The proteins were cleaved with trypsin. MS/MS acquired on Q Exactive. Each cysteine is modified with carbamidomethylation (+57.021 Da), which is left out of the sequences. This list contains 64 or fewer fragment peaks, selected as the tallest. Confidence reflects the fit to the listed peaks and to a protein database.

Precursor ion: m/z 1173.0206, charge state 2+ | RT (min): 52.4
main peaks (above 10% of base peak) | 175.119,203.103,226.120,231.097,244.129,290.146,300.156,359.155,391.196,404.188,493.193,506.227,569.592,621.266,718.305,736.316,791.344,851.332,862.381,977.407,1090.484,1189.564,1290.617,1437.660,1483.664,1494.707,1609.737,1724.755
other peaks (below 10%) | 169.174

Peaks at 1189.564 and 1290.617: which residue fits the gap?
Difference 101.053, in line with threonine (T) (residue mass 101.048).

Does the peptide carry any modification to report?
Yes, namely deamidation on N7.

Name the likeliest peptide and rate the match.
TEFDKDN[Deamidated]GFTVLDACQVNDR
Chance of being right: 0.99
Other possibilities: n/a

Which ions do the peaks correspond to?
* 175.119 = y1
* 203.103 = a2
* 231.097 = b2
* 244.129 = internal DK
* 290.146 = y2
* 300.156 = internal LDA
* 359.155 = internal DKD
* 391.196 = internal FDK
* 404.188 = y3
* 493.193 = b4
* 506.227 = internal FDKD
* 718.305 = b6-H2O
* 736.316 = b6
* 791.344 = y6
* 851.332 = b7
* 862.381 = y7
* 977.407 = y8
* 1090.484 = y9
* 1189.564 = y10
* 1290.617 = y11
* 1437.660 = y12
* 1483.664 = b13
* 1494.707 = y13
* 1609.737 = y14
* 1724.755 = y15

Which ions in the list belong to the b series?
b2, b4, b6, b7 and b13.

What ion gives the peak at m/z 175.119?
The peak at m/z 175.119 is the ion y1, which here means the last residue (R), charge 1+.

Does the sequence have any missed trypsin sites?
missed=1; after K5.